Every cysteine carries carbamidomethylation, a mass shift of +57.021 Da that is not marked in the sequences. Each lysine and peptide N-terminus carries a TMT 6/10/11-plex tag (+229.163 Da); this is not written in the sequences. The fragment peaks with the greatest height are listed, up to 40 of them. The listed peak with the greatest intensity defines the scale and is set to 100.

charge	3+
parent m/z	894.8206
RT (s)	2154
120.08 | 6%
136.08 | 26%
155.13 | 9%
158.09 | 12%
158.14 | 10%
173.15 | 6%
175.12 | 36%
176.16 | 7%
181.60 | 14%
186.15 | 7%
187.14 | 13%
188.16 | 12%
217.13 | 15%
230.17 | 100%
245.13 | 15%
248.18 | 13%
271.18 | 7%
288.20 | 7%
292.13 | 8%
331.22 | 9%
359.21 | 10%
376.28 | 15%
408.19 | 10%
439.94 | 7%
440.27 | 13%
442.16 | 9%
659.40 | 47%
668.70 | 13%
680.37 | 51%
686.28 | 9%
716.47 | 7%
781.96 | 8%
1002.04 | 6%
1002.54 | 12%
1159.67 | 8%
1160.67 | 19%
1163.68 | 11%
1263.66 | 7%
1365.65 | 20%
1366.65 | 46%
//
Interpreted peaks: 175.12 (y1 +R), 288.20 (y2 +L), 680.37 (y5 +YQT), 1365.65 (y10), 359.21 (b1 +E), 716.47 (b2 +K), 659.40 (b5(2+) +EKD), 1002.04 (b10(2+)), 158.09 (y1-NH3), 271.18 (y2-NH3), 331.22 (a1), 408.19 (int PFY), 442.16 (int YYD), 686.28 (int PFYYD), 120.08 (Imm-F), 136.08 (Imm-Y), 230.17 (intact tag), 1002.54 (b10(2+) M+1)
Likeliest peptide: EKEKDPFYYDYQTLR - 0.90
Mods: only the fixed ones
Error: +3.4 ppm
Intensity explained: 58%
Bond coverage: 6 of 14
Protein match: FXYD domain-containing ion transport regulator 6 (Fxyd6, Q91XV6)
Residues: 23-37

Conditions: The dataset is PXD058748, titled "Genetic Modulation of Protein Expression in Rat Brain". The specimen is from Rattus norvegicus. Conditions of this sample: material: whole brain. The protein sample was treated with trypsin for digestion. Fragmentation: HCD; instrument: Orbitrap Fusion.